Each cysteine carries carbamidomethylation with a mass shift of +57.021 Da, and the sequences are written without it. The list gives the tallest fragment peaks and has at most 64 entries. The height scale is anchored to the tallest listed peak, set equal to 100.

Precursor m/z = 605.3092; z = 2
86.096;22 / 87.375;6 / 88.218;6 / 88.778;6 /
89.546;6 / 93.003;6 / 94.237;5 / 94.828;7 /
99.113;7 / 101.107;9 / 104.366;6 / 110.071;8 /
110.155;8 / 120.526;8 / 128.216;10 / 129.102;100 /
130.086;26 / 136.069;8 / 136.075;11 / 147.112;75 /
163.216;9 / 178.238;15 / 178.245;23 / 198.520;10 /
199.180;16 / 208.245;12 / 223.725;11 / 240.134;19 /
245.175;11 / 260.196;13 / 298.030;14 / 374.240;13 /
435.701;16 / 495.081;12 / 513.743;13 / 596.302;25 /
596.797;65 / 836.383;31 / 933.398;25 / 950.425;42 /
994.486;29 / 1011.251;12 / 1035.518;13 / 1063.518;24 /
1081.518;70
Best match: KSM(diox)QVTENIK (prob. 0.85)
Backbone bonds with an ion: 5 of 9; Protein: Dipeptidyl-peptidase (PI172_1995, A0AAD1F7Y0); Protein positions: 527-536; Measured neutral mass: 1208.604 Da; Stretches of unproven order: M3-E7
Peaks accounted for: y1-H2O = 129.102 | y1 = 147.112 | y9 = 1081.518 | precursor-NH3 2+ = 596.797 | b8 = 950.425 | b7 = 836.383 | y8 = 994.486 | y1-NH3 = 130.086 | precursor-H2O 2+ = 596.302 | b8-NH3 = 933.398 | b9 = 1063.518 | immonium L/I = 86.096 | a9 = 1035.518 | y3 = 374.240 | y2 = 260.196 | a1 = 101.107

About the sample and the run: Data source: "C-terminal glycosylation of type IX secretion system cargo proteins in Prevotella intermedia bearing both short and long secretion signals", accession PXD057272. The sample analysed here came from Prevotella intermedia ATCC 25611 = DSM 20706. Recorded for this sample: strain: ATCC 25611; medium: brain-heart infusion and tryptic soy broth with hemin, vitamin K and cysteine; time: 24 h growth. Protease used: trypsin. Acquisition details: instrument Orbitrap Fusion Lumos, fragmentation HCD.